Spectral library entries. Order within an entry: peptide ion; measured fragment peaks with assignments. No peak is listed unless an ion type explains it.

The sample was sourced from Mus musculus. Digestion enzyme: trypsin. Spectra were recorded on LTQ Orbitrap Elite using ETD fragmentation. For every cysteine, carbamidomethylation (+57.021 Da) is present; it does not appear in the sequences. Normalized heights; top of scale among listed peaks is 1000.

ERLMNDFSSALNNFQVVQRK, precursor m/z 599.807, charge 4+
  pico m/z 131.0936, int. 70 z1
  pico m/z 287.1947, int. 369 z2
  pico m/z 303.1775, int. 447 c2
  pico m/z 415.2549, int. 97 z3
  pico m/z 416.2610, int. 191 c3
  pico m/z 501.7828, int. 467 z8²⁺
  pico m/z 547.3004, int. 400 c4
  pico m/z 558.8051, int. 674 z9²⁺
  pico m/z 613.3912, int. 70 z5
  pico m/z 615.3524, int. 58 z10²⁺
  pico m/z 650.8655, int. 463 z11²⁺
  pico m/z 661.3445, int. 1000 c5
  pico m/z 694.3804, int. 614 z12²⁺
  pico m/z 737.8952, int. 119 z13²⁺
  pico m/z 776.3737, int. 109 c6
  pico m/z 811.4321, int. 77 z14²⁺
  pico m/z 811.9317, int. 114 z14²⁺ M+1
  pico m/z 868.9448, int. 862 z15²⁺
  pico m/z 923.4387, int. 148 c7
  pico m/z 925.9698, int. 270 z16²⁺
  pico m/z 926.4678, int. 399 z16²⁺ M+1
  pico m/z 991.4905, int. 102 z17²⁺
  pico m/z 991.9909, int. 226 c17²⁺
  pico m/z 1003.5656, int. 173 z8+H
  pico m/z 1010.4717, int. 557 c8
  pico m/z 1048.0261, int. 235 z18²⁺
  pico m/z 1056.0265, int. 286 c18²⁺
  pico m/z 1056.5245, int. 409 c18²⁺ M+1
  pico m/z 1097.5015, int. 410 c9
  pico m/z 1117.6125, int. 279 z9+H
  pico m/z 1134.0781, int. 229 c19²⁺
  pico m/z 1134.5715, int. 407 c19²⁺ M+1
  pico m/z 1281.6251, int. 503 c11
  pico m/z 1301.7345, int. 153 z11+H
  pico m/z 1388.7615, int. 211 z12+H
  pico m/z 1395.6705, int. 289 c12
  pico m/z 1475.7914, int. 58 z13+H
  pico m/z 1737.8966, int. 275 z15+H
  pico m/z 1982.9614, int. 65 c17
Confidence in the match: very strong, 99%

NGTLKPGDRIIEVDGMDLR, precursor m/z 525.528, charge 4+
  pico m/z 159.1002, int. 489 z1
  pico m/z 189.0989, int. 194 c2
  pico m/z 272.1841, int. 156 z2
  pico m/z 290.1460, int. 383 c3
  pico m/z 387.2127, int. 278 z3
  pico m/z 403.2293, int. 679 c4
  pico m/z 478.7662, int. 853 c9²⁺
  pico m/z 518.2524, int. 419 z4
  pico m/z 535.3091, int. 460 c10²⁺
  pico m/z 575.2766, int. 172 z5
  pico m/z 591.2950, int. 225 y5
  pico m/z 591.8524, int. 655 c11²⁺
  pico m/z 628.3800, int. 134 c6
  pico m/z 650.8408, int. 701 z11²⁺
  pico m/z 656.3724, int. 541 c12²⁺
  pico m/z 705.9058, int. 675 c13²⁺
  pico m/z 708.3574, int. 1000 z12²⁺
  pico m/z 736.8762, int. 134 z13²⁺
  pico m/z 763.4198, int. 368 c14²⁺
  pico m/z 789.3652, int. 496 z7
  pico m/z 791.9274, int. 355 c15²⁺
  pico m/z 792.4349, int. 415 c15²⁺ M+1
  pico m/z 800.4224, int. 594 c8
  pico m/z 805.3909, int. 133 y7
  pico m/z 849.4429, int. 763 z15²⁺
  pico m/z 857.4520, int. 418 c16²⁺
  pico m/z 905.9821, int. 330 z16²⁺
  pico m/z 906.4863, int. 446 z16²⁺ M+1
  pico m/z 914.9722, int. 240 c17²⁺
  pico m/z 918.4070, int. 404 z8
  pico m/z 971.5038, int. 545 c18²⁺
  pico m/z 1144.5754, int. 563 z10
  pico m/z 1811.9614, int. 140 z16+H
Confidence in the match: very strong, 99%

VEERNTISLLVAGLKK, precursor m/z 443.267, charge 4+
  pico m/z 131.0939, int. 284 z1
  pico m/z 246.1442, int. 505 c2
  pico m/z 259.1895, int. 176 z2
  pico m/z 260.1964, int. 151 z2+H
  pico m/z 275.2079, int. 86 y2
  pico m/z 356.7478, int. 78 z7²⁺
  pico m/z 372.2724, int. 336 z3
  pico m/z 375.1858, int. 197 c3
  pico m/z 413.2886, int. 188 z8²⁺
  pico m/z 429.2950, int. 99 z4
  pico m/z 430.2350, int. 307 c7²⁺
  pico m/z 430.3023, int. 182 z4+H
  pico m/z 456.8031, int. 675 z9²⁺
  pico m/z 473.7509, int. 270 c8²⁺
  pico m/z 500.3319, int. 278 z5
  pico m/z 513.3442, int. 331 z10²⁺
  pico m/z 530.2933, int. 265 c9²⁺
  pico m/z 531.2871, int. 753 c4
  pico m/z 552.3256, int. 170 z15³⁺
  pico m/z 563.8683, int. 532 z11²⁺
  pico m/z 599.4007, int. 123 z6
  pico m/z 620.8900, int. 741 z12²⁺
  pico m/z 636.3700, int. 366 c11²⁺
  pico m/z 645.3304, int. 407 c5
  pico m/z 671.8924, int. 78 c12²⁺
  pico m/z 698.9410, int. 185 z13²⁺
  pico m/z 700.3977, int. 273 c13²⁺
  pico m/z 712.4862, int. 169 z7
  pico m/z 746.3794, int. 235 c6
  pico m/z 756.9371, int. 148 c14²⁺
  pico m/z 757.4446, int. 165 c14²⁺ M+1
  pico m/z 763.4617, int. 554 z14²⁺
  pico m/z 820.9859, int. 1000 c15²⁺
  pico m/z 827.9901, int. 72 z15²⁺
  pico m/z 912.6040, int. 226 z9
  pico m/z 946.4948, int. 240 c8
  pico m/z 1059.5835, int. 132 c9
  pico m/z 1127.7323, int. 138 z11+H
  pico m/z 1240.7665, int. 93 z12
  pico m/z 1241.7858, int. 267 z12+H
  pico m/z 1271.7380, int. 147 c11
  pico m/z 1342.7675, int. 119 c12
  pico m/z 1397.8757, int. 109 z13+H
  pico m/z 1399.8031, int. 140 c13
  pico m/z 1512.8876, int. 124 c14
  pico m/z 1526.9193, int. 200 z14+H
Confidence in the match: very strong, 99%

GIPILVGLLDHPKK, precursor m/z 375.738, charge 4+
  pico m/z 131.0941, int. 327 z1
  pico m/z 247.1529, int. 167 z4²⁺
  pico m/z 259.1898, int. 274 z2
  pico m/z 285.1925, int. 109 c3
  pico m/z 304.6675, int. 541 z5²⁺
  pico m/z 361.2072, int. 215 z6²⁺
  pico m/z 398.2763, int. 181 c4
  pico m/z 417.7523, int. 701 z7²⁺
  pico m/z 446.2630, int. 276 z8²⁺
  pico m/z 476.3012, int. 222 z13³⁺
  pico m/z 476.6330, int. 245 z13³⁺ M+1
  pico m/z 511.3562, int. 136 c5
  pico m/z 552.3365, int. 120 z10²⁺
  pico m/z 608.3287, int. 117 z5
  pico m/z 608.8793, int. 97 z11²⁺
  pico m/z 610.4305, int. 258 c6
  pico m/z 621.8784, int. 266 c12²⁺
  pico m/z 667.4484, int. 482 c7
  pico m/z 685.9296, int. 1000 c13²⁺
  pico m/z 713.9479, int. 542 z13²⁺
  pico m/z 714.4512, int. 925 z13²⁺ M+1
  pico m/z 721.4186, int. 58 z6
  pico m/z 780.5393, int. 200 c8
  pico m/z 835.5002, int. 200 z7+H
  pico m/z 891.5114, int. 58 z8
  pico m/z 893.6243, int. 239 c9
  pico m/z 1007.6443, int. 65 c10-H
  pico m/z 1008.6498, int. 119 c10
  pico m/z 1103.6631, int. 84 z10
  pico m/z 1370.8516, int. 57 c13
Confidence in the match: very strong, 99%

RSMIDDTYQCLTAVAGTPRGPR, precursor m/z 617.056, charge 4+
  pico m/z 159.1003, int. 677 z1
  pico m/z 174.1349, int. 361 c1
  pico m/z 175.1192, int. 131 y1
  pico m/z 261.1671, int. 1000 c2
  pico m/z 313.1747, int. 242 z3
  pico m/z 392.2100, int. 94 c3
  pico m/z 447.7554, int. 131 z9²⁺
  pico m/z 483.2740, int. 366 z10²⁺
  pico m/z 505.2921, int. 417 c4
  pico m/z 533.7977, int. 212 z11²⁺
  pico m/z 590.3418, int. 90 z12²⁺
  pico m/z 620.3181, int. 965 c5
  pico m/z 725.4018, int. 136 z7+H
  pico m/z 735.3476, int. 359 c6
  pico m/z 796.4427, int. 122 z8+H
  pico m/z 836.3915, int. 166 c7
  pico m/z 866.4401, int. 218 z16²⁺
  pico m/z 866.9425, int. 285 z16²⁺ M+1
  pico m/z 923.9548, int. 552 z17²⁺
  pico m/z 966.5426, int. 225 z10+H
  pico m/z 981.4661, int. 218 z18²⁺
  pico m/z 981.9700, int. 323 z18²⁺ M+1
  pico m/z 1077.5254, int. 201 c19²⁺
  pico m/z 1103.5341, int. 449 z20²⁺
  pico m/z 1104.0280, int. 697 z20²⁺ M+1
  pico m/z 1127.5260, int. 114 c9
  pico m/z 1128.5212, int. 153 c9 M+1
  pico m/z 1154.5706, int. 392 c21²⁺
  pico m/z 1155.0646, int. 781 c21²⁺ M+1
  pico m/z 1287.5437, int. 78 c10
  pico m/z 1400.6285, int. 144 c11
  pico m/z 1501.6740, int. 294 c12
  pico m/z 1572.7192, int. 123 c13
  pico m/z 1671.7704, int. 93 c14
  pico m/z 1962.9281, int. 90 z18+H
Confidence in the match: very strong, 99%